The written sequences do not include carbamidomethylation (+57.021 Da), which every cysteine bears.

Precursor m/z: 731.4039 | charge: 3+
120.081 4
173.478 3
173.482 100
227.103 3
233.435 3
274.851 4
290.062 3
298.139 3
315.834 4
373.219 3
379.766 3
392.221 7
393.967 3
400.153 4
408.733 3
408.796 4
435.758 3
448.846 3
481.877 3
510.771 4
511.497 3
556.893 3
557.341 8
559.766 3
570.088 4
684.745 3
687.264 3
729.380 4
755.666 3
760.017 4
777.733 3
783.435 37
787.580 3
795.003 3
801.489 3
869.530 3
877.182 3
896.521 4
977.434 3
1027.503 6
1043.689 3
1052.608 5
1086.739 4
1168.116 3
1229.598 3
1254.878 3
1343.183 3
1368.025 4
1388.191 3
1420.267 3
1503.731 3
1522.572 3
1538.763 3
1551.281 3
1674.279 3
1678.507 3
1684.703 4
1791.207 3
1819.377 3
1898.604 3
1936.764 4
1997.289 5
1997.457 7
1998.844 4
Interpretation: TVQAGLGDEGVLGVIPEALTPR
Posterior probability: 0.90
Modifications: none
Elemental formula: C96H162N26O32
Monoisotopic mass: 2191.1848 Da
Bond coverage: 6 of 21
Precursor neutral mass: 2191.190 Da
Order not fixed by the main ion series: T1-V11, G13-V14, P16-E17, A18-L19, T20-R22
Fragment ions: 373.219 y3; 392.221 y7++; 557.341 y5; 783.435 y7; 896.521 y8; 1027.503 b11; 1052.608 y10

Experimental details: Sample source (organism): Chlamydomonas reinhardtii. Conditions of this sample: material: soluble secretome of mating gametes; extract: SDS-PAGE gel slice, tryptic digest. Proteolysis was carried out with trypsin. These are HCD spectra acquired on Orbitrap Fusion.